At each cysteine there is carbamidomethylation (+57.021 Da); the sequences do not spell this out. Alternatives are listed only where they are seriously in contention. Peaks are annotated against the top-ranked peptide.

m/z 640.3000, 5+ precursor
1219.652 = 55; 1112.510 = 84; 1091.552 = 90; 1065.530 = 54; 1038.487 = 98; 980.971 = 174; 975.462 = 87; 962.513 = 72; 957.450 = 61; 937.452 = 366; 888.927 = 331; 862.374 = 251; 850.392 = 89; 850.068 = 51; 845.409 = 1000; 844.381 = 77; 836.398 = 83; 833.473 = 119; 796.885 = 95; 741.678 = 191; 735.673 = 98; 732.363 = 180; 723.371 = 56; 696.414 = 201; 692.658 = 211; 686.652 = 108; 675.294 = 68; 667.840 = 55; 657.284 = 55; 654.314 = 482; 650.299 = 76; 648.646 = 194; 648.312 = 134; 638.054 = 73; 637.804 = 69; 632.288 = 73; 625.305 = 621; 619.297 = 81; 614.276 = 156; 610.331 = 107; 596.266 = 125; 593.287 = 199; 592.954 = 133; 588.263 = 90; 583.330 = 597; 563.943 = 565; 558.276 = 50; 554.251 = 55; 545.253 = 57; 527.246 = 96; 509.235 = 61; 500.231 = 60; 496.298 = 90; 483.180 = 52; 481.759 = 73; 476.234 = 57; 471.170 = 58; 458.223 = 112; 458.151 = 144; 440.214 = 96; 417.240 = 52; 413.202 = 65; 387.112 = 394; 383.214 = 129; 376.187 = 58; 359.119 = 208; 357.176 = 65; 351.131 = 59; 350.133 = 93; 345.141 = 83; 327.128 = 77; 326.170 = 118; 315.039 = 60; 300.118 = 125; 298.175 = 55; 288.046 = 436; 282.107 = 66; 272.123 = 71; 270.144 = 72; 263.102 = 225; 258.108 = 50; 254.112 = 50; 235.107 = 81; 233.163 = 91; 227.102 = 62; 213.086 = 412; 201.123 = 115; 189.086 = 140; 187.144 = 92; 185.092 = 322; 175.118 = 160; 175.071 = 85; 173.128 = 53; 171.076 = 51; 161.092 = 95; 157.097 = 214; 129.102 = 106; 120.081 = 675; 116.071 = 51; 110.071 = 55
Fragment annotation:
ion	m/z
y1	175.118
y3	383.214
y4	496.298
y5	583.330
y6	696.414
y7	833.473
y7 2+	417.240
y8	962.513
y8 2+	481.759
y9	1091.552
y10	1219.652
y10 2+	610.331
y11 2+	667.840
y12 2+	732.363
y13 2+	796.885
y14 2+	845.409
y14 3+	563.943
y15 2+	888.927
y15 3+	592.954
y16 2+	937.452
y16 3+	625.305
y17 2+	980.971
y17 3+	654.314
y18 2+	1038.487
y18 3+	692.658
y19 3+	741.678
y22 3+	850.068
b2	189.086
b5	476.234
b7	650.299
b9	862.374
b10	975.462
b2-H2O	171.076
b3-H2O	258.108
b4-H2O	345.141
b5-H2O	458.223
b6-H2O	545.253
b7-H2O	632.288
b10-H2O	957.450
a2	161.092
int. SP-CO	157.097
int. SL-CO	173.128
int. SS	175.071
int. SP	185.092
int. SL	201.123
int. PD	213.086
int. PE	227.102
int. FD-CO	235.107
int. SSP-H2O	254.112
int. FD	263.102
int. SSP	272.123
int. SPD-H2O	282.107
int. SPD	300.118
int. PDI	326.170
int. FDS	350.133
int. DIF	376.187
int. SPDI	413.202
int. PEED	471.170
int. EEHI	509.235
int. PDIFD	588.263
int. PDIFDS	675.294
H immonium	110.071
F immonium	120.081
y15 3+ iso1	593.287
Top candidate: TSSSLSSPDIFDSPSPEEDKEEHISLAHR
Conf.: 0.99
Mods: none | Precursor error: -5.0 ppm | Stretches of unproven order: T1-S2, S3-L5, P8-D9, A27-H28

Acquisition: The origin of the sample is Homo sapiens. Ion dissociation was performed by HCD.